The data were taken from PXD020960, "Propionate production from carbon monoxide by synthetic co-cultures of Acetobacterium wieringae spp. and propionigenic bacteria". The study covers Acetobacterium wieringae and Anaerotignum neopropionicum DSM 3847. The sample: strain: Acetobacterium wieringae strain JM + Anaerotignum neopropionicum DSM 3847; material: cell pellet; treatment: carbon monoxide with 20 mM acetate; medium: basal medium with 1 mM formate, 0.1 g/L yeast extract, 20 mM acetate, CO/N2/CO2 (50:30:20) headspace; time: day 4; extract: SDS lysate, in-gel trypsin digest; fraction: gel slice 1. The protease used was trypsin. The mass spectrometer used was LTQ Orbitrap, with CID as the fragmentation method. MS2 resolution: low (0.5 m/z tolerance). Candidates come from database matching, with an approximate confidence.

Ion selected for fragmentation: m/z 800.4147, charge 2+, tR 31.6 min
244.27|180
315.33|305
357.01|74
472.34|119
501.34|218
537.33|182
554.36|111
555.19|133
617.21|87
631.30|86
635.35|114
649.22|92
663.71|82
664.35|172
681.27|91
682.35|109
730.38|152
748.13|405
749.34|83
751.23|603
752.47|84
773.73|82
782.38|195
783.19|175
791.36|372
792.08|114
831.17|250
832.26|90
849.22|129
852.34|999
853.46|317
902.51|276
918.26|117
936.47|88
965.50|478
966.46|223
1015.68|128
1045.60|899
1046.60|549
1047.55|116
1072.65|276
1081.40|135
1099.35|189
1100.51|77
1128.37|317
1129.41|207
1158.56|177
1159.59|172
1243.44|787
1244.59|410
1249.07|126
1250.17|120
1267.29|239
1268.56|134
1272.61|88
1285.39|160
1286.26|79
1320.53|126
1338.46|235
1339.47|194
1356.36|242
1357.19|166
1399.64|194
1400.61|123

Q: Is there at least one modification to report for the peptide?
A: No, nothing to report.

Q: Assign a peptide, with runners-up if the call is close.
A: VTGVDYLTSYSVAPK 99%

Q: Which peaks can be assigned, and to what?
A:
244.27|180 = none
315.33|305 = y3
357.01|74 = b4
472.34|119 = none
501.34|218 = y5
537.33|182 = none
554.36|111 = none
555.19|133 = none
617.21|87 = b6-H2O
631.30|86 = none
635.35|114 = b6
649.22|92 = none
663.71|82 = none
664.35|172 = y6
681.27|91 = none
682.35|109 = none
730.38|152 = none
748.13|405 = b7
749.34|83 = none
751.23|603 = y7
752.47|84 = none
773.73|82 = none
782.38|195 = none
783.19|175 = none
791.36|372 = precursor-H2O++
792.08|114 = none
831.17|250 = b8-H2O
832.26|90 = b8-H2O M+1
849.22|129 = b8
852.34|999 = y8
853.46|317 = y8 M+1
902.51|276 = none
918.26|117 = b9-H2O
936.47|88 = b9
965.50|478 = y9
966.46|223 = y9 M+1
1015.68|128 = none
1045.60|899 = none
1046.60|549 = none
1047.55|116 = none
1072.65|276 = none
1081.40|135 = b10-H2O
1099.35|189 = b10
1100.51|77 = b10 M+1
1128.37|317 = y10
1129.41|207 = y10 M+1
1158.56|177 = none
1159.59|172 = none
1243.44|787 = y11
1244.59|410 = y11 M+1
1249.07|126 = none
1250.17|120 = none
1267.29|239 = none
1268.56|134 = none
1272.61|88 = none
1285.39|160 = b12
1286.26|79 = b12 M+1
1320.53|126 = none
1338.46|235 = b13-H2O
1339.47|194 = b13-H2O M+1
1356.36|242 = b13
1357.19|166 = b13 M+1
1399.64|194 = y13
1400.61|123 = y13 M+1